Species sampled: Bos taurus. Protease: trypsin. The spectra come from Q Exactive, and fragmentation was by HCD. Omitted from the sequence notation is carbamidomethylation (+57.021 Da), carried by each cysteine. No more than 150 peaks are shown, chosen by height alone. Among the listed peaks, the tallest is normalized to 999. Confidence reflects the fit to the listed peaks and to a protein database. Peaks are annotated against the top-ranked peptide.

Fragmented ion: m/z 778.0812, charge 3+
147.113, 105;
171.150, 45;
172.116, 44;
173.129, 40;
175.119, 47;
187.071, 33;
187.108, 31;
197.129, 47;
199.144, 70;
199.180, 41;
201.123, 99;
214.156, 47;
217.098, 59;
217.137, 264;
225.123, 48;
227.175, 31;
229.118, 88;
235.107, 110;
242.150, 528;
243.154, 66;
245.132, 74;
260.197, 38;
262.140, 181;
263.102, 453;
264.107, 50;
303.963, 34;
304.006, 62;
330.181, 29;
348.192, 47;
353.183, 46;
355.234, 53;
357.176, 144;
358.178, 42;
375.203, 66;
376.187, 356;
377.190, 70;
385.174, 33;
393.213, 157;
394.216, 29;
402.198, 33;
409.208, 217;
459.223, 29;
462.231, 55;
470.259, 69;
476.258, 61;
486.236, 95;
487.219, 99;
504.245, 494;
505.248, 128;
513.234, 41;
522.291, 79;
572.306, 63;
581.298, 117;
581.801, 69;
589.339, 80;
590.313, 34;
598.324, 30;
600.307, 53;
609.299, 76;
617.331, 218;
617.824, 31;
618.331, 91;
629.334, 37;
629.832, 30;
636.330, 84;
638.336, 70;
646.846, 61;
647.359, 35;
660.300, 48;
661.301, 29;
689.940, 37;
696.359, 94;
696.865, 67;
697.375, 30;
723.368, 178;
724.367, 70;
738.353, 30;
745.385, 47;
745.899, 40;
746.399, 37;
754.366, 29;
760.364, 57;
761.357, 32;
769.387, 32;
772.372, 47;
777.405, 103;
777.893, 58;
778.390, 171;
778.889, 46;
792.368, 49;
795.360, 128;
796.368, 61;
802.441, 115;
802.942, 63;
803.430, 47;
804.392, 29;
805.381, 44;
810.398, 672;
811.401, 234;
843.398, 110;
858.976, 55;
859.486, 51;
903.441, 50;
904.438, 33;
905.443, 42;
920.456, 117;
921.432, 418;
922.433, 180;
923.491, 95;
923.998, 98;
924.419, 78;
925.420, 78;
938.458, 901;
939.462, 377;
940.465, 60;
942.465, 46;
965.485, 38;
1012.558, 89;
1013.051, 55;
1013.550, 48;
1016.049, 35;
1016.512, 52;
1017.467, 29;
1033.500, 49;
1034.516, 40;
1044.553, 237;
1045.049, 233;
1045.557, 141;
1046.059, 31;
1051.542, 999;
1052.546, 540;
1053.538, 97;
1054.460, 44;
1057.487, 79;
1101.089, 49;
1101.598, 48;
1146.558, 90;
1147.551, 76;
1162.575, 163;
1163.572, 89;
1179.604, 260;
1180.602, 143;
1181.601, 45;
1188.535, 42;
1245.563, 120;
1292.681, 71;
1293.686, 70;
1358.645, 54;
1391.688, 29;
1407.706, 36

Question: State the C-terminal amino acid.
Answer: Lysine, symbol K.

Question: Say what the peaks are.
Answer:
y1: 147.11
y2: 260.20
y12++: 696.36
y13++: 745.90
y14++: 802.44
y15++: 858.98
y16++: 923.49
y18++: 1016.05
y19++: 1044.55
y20++: 1101.09
b2: 245.13
y6-NH3++: 330.18
y9-H2O++: 504.25
y19-CH4SO++: 1012.56
a2: 217.14
y12++ 13C: 696.87
y13++ 13C: 746.40
y14++ 13C: 802.94
y16++ 13C: 924.00
y19-CH4SO++ 13C: 1013.05
y19-CH4SO++ 13C2: 1013.55
y19++ 13C: 1045.05
y19++ 13C2: 1045.56
y19++ 13C3: 1046.06
y20++ 13C: 1101.60

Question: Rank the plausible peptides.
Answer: {"MLGGQEILVPLRDSM(+15.99)TVSELK": 0.99}
Further peaks fit a co-eluting peptide: FDLQIQSSNLFDK, 2+, precursor 777.89. Ions: y2 262.14, b2 263.10, b3 376.19, y3 409.21, y4 522.29, b5 617.33, y5 636.33, y6 723.37, b6 745.39, y7 810.40, y8 938.46, b9 1033.50, y9 1051.54, y10 1179.60, y11 1292.68, y12 1407.71